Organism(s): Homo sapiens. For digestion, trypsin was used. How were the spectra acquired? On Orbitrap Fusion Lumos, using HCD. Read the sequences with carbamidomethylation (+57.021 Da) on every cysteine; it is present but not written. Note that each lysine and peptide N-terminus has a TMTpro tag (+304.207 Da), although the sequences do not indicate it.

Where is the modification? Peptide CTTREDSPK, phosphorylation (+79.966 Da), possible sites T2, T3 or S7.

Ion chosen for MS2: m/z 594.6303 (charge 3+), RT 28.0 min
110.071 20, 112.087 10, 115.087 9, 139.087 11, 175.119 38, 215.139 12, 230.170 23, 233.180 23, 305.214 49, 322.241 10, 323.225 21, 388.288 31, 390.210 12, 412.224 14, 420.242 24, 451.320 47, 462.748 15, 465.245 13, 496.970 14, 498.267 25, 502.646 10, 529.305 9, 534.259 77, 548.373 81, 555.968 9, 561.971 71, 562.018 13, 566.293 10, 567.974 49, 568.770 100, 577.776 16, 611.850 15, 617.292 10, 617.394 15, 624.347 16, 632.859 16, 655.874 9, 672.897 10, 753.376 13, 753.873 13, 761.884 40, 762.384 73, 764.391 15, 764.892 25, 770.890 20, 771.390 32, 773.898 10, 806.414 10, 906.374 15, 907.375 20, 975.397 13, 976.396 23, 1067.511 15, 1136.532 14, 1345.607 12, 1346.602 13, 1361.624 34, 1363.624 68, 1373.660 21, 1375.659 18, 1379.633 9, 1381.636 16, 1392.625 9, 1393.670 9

The modification lies on S7, hence CTTREDS(+79.97)PK. Compatible with b4 2+ at 412.224, b6 2+ at 534.259 and b6 at 1067.511: S7. Not compatible: T3. Judged by b4 2+ at 412.224, b6 2+ at 534.259 and b6 at 1067.511, the fit is to S7 and not to T2.

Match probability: 99%
Fragment annotation: 451.320 = y1; 548.373 = y2; 465.245 = b1; 566.293 = b2; 412.224 = b4 2+; 1067.511 = b6; 534.259 = b6 2+; 617.394 = y3-H3PO4; 806.414 = b4-NH3; 1136.532 = b7-H3PO4; 568.770 = b7-H3PO4 2+; 617.292 = b8-H3PO4 2+; 561.971 = precursor-H3PO4 3+; 112.087 = R-NH3 immonium; 305.214 = tag ion